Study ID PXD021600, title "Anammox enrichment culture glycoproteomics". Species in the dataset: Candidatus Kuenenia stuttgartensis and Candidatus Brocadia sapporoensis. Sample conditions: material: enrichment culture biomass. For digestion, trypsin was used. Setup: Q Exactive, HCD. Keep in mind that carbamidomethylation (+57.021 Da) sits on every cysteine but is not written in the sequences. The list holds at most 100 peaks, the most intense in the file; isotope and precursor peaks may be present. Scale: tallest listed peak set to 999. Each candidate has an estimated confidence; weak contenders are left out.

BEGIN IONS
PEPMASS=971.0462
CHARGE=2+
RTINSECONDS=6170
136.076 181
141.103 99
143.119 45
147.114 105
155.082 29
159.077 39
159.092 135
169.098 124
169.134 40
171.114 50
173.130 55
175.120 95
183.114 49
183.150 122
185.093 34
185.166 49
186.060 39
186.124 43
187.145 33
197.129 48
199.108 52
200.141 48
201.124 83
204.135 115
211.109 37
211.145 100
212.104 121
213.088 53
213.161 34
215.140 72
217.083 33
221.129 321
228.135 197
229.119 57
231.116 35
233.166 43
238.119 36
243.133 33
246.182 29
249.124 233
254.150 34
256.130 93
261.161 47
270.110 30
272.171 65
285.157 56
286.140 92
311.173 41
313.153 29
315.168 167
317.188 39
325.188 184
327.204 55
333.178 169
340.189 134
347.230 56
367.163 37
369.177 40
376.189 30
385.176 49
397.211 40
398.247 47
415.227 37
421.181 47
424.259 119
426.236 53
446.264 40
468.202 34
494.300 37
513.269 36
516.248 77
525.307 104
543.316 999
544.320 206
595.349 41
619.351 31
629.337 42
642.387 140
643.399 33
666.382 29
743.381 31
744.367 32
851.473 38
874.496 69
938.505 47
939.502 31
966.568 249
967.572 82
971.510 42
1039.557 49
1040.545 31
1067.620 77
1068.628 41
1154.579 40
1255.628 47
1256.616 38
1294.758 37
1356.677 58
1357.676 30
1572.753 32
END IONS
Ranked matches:
#1 TFLDGLNLTPNIVPIEGK (99%)
PTMs: none | Molecular formula: C89H145N21O27 | Mass error: +8.2 ppm | Bonds covered: 9 of 17 | Measured neutral mass: 1940.078 Da | Residues whose order the peaks leave open: T1-F2, L3-L8, P10-I12
Matched peaks: y5 543.316 | a2 221.129 | y9 966.568 | b2 249.124 | y5 M+1 544.320 | internal PNI 325.188 | y3 333.178 | y3-H2O 315.168 | y6 642.387 | internal PIE 340.189 | internal PNIV 424.259 | y2 204.135 | y1 147.114 | y5-H2O 525.307 | internal LDG 286.140 | y9 M+1 967.572 | y10 1067.620 | b5-H2O 516.248 | internal GLN 285.157 | internal NIV 327.204 | internal NLTP 426.236 | y2-H2O 186.124 | b6-H2O 629.337 | y10 M+1 1068.628 | internal PIEG 397.211 | y4 446.264 | b2-H2O 231.116 | b7-NH3 744.367 | b7-H2O 743.381 | internal FLD 376.189 | internal TPN 313.153